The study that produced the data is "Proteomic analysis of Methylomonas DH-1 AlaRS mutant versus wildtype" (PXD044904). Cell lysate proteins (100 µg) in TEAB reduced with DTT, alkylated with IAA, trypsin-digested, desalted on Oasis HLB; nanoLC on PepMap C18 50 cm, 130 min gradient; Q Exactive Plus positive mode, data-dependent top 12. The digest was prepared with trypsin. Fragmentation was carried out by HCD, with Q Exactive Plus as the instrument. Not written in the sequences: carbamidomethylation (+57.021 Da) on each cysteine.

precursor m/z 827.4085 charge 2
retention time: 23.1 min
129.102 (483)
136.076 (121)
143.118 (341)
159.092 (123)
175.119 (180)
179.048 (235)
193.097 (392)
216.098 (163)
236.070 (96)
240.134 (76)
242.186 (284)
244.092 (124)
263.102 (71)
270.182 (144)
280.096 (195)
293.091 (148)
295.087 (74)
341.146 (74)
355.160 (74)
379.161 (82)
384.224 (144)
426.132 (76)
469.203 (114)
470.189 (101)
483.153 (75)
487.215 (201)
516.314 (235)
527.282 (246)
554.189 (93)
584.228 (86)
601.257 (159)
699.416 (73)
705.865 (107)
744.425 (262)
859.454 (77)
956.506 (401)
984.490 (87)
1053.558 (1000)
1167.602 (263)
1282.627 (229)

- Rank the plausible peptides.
  NEKDNPPDLDEVIR (confidence 0.99)

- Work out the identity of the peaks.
  1053.558  y9
956.506  y8
1167.602  y10
744.425  y6
527.282  y9^2
516.314  y4
1282.627  y11
487.215  b4
175.119  y1
216.098  a2
601.257  b5
244.092  b2
469.203  b4-H2O
705.865  y12^2
470.189  b4-NH3
584.228  b5-NH3
859.454  y7
355.160  b3-NH3

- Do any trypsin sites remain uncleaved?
  Missed cleavages: 1; C-terminal to K3.

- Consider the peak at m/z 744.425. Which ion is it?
  Peak at m/z 744.425, assigned y6: the last 6 residues (LDEVIR), charge 1+.